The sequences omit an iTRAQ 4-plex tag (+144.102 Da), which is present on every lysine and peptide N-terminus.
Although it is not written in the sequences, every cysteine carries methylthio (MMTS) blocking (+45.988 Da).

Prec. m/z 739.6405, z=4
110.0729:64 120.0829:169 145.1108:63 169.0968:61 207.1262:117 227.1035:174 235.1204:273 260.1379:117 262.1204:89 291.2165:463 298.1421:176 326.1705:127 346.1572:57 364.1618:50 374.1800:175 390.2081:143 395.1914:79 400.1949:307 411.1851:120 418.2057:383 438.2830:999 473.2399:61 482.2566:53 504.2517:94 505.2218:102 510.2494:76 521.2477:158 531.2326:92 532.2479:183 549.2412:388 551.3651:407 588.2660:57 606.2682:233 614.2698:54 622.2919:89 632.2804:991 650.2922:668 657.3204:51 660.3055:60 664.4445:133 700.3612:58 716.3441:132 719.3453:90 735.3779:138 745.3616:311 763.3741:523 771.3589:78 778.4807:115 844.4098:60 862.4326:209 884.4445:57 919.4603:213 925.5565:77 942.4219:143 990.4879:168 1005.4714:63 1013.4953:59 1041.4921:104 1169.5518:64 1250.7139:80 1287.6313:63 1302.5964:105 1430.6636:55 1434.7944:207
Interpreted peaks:
  110.0729 imm H
  120.0829 imm F
  169.0968 internal AP
  260.1379 b1
  291.2165 y1
  326.1705 internal PEV
  364.1618 internal EPH
  390.2081 a3
  395.1914 internal PAEP
  400.1949 b3-H2O
  411.1851 internal PSPE
  418.2057 b3
  438.2830 y2
  473.2399 internal PEVF
  510.2494 internal PSPEV
  521.2477 a4
  531.2326 b4-H2O
  532.2479 internal PAEPH
  549.2412 b4
  551.3651 y3
  622.2919 a5
  632.2804 b5-H2O
  650.2922 b5
  657.3204 internal PSPEVF
  664.4445 y4
  700.3612 internal PEVFNL
  735.3779 p-NH3++++
  745.3616 b6-H2O
  763.3741 b6
  778.4807 y5
  844.4098 b16-H2O++
  862.4326 b7
  919.4603 b8
  925.5565 y6
  990.4879 b9
  1250.7139 y9
  1287.6313 b12
  1434.7944 y11
Assignment: DGTMTLVGAPAEPHPSPEVFNLIFK (confidence 0.99)
Modified residues: only the fixed ones; Molecular formula: C130[13C]6H211N31[15N]2O38S; Precursor error: -4.3 ppm; Share of listed intensity explained: 76%; Cleavages seen: 17 of 24; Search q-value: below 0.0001; Precursor neutral mass: 2954.533 Da; Stretches of unproven order: G2-T3, P10-E12, P13-H14, P15-S16, P17-V19

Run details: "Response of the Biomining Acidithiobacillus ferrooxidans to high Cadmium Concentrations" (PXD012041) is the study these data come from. organism=Acidithiobacillus ferrooxidans ATCC 53993. Experimental condition: strain: ATCC 53993; material: cells; itraq mix: control (114), adapted to 100 mM CdSO4 (115), 60 min shock in 75 mM CdSO4 (116). Protease for the digest: trypsin. The peptides were measured on TripleTOF 5600.